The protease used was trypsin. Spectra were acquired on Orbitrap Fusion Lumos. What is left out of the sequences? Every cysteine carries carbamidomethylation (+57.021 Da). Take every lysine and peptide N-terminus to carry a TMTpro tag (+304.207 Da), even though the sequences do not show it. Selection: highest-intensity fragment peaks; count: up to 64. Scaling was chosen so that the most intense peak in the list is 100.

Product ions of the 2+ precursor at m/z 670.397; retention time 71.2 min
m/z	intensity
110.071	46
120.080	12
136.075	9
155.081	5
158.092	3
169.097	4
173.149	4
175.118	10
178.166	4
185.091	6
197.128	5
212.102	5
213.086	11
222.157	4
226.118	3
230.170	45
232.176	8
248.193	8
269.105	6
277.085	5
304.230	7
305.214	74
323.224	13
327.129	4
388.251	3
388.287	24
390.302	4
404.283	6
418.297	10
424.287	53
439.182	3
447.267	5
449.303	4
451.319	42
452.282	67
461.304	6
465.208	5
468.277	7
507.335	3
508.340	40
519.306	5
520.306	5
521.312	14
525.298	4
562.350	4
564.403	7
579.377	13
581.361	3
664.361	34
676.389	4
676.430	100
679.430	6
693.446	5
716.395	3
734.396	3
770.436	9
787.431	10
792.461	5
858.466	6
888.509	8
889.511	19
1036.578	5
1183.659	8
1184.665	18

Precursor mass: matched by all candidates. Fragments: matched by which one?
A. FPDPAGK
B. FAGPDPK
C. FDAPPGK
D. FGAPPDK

A fits best. How many b and y ions does each candidate match? 7 for A, 3 for B, 4 for C and 3 for D.

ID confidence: 95%
Annotation:
| m/z | ion |
|---|---|
| 120.080 | Imm-F |
| 169.097 | internal PA |
| 185.091 | internal PD-CO |
| 213.086 | internal PD |
| 226.118 | internal PAG |
| 305.214 | cleaved tag |
| 424.287 | a1 |
| 451.319 | y1 |
| 452.282 | b1 |
| 508.340 | y2 |
| 562.350 | y3-NH3 |
| 579.377 | y3 |
| 664.361 | b3 |
| 676.430 | y4 |
| 888.509 | y6 |